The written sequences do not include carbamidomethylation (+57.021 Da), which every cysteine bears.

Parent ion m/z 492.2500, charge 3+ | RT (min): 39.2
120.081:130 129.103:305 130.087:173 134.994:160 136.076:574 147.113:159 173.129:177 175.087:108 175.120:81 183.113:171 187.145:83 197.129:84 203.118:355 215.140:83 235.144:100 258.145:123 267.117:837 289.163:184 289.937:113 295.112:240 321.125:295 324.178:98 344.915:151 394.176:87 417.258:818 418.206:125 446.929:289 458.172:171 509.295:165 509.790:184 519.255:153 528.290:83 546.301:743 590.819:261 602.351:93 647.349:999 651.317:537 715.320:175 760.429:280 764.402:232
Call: M[Oxidation]FYSGLLTEGGRK, 99%
Modified residues: oxidation on M1; Formula: C65H103N17O20S; Theoretical neutral mass: 1473.7286 Da; Share of listed intensity explained: 73%; Backbone bonds with an ion: 7 of 12; From protein: Nuclear receptor-interacting protein 3 (NRIP3, Q9NQ35); Order taken from the database: M1-F2, S4-L6, G10-R12
Ion assignments: 147.113: y1 | 417.258: y4 | 546.301: y5 | 647.349: y6 | 324.178: y6²⁺ | 760.429: y7 | 509.295: y10²⁺ | 590.819: y11²⁺ | 295.112: b2 | 458.172: b3 | 715.320: b6 | 129.103: y1-H2O | 130.087: y1-NH3 | 528.290: y5-H2O | 394.176: b3-CH4SO | 651.317: b6-CH4SO | 764.402: b7-CH4SO | 267.117: a2 | 187.145: internal LT-CO | 197.129: internal LT-H2O | 215.140: internal LT | 258.145: internal SGL | 120.081: immonium F | 136.076: immonium Y

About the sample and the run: The material is from Homo sapiens. Digestion enzyme: trypsin. Tandem mass spectra were obtained by HCD.